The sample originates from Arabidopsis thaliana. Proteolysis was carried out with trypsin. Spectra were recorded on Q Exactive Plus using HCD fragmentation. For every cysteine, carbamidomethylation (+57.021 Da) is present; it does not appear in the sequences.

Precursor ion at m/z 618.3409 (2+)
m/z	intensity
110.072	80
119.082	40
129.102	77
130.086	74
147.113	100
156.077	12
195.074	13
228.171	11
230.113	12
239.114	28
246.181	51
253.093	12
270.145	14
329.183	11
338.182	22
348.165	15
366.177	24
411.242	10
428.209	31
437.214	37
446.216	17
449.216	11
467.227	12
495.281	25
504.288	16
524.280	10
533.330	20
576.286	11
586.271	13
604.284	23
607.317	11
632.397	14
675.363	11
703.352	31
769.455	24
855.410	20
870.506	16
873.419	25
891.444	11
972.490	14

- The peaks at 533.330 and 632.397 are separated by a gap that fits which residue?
  The distance between the peaks is 99.067, which fits the residue mass of valine (V), 99.068.

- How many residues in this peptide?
  The peptide is 11 residues long.

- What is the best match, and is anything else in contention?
  LDHTHVSTVVK
Match probability: 99%

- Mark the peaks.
  imm. H = 110.072; y1-H2O = 129.102; y1-NH3 = 130.086; y1 = 147.113; y2-H2O = 228.171; int. HT = 239.114; y2 = 246.181; int. DH = 253.093; a3 = 338.182; b3-H2O = 348.165; b3 = 366.177; b8-H2O++ = 437.214; b8++ = 446.216; b4-H2O = 449.216; b4 = 467.227; y9-H2O++ = 495.281; y9++ = 504.288; y5 = 533.330; a5 = 576.286; b5-H2O = 586.271; b5 = 604.284; y6 = 632.397; b6 = 703.352; y7 = 769.455; y8 = 870.506; b8-H2O = 873.419; b9-H2O = 972.490